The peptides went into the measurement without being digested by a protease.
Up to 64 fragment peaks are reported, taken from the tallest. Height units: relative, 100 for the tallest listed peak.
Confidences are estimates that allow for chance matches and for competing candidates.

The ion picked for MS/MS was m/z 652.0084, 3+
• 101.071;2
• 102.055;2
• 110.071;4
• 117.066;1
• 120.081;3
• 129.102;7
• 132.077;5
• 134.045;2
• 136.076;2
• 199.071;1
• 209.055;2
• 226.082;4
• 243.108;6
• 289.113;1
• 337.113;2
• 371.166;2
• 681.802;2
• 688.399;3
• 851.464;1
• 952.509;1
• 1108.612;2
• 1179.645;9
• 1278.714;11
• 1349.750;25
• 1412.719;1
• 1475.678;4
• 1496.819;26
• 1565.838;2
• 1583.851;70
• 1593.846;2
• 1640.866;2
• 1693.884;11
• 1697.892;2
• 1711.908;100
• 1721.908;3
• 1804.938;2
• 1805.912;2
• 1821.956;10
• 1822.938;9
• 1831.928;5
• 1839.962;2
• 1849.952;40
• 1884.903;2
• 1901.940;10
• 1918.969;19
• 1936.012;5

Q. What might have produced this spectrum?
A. NQQSFAVARTYTLVREA
Match confidence: almost certain
Other possibilities: nothing close

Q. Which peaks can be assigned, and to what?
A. 688.399: y6, 851.464: y7, 952.509: y8, 1108.612: y9, 1179.645: y10, 1278.714: y11, 1349.750: y12, 1496.819: y13, 1583.851: y14, 1711.908: y15, 1839.962: y16, 243.108: b2, 371.166: b3, 1565.838: y14-H2O, 1693.884: y15-H2O, 1821.956: y16-H2O, 1822.938: y16-NH3, 226.082: b2-NH3, 101.071: Q immonium, 102.055: E immonium, 120.081: F immonium, 136.076: Y immonium

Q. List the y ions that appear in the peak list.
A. y6, y7, y8, y9, y10, y11, y12, y13, y14, y15 and y16.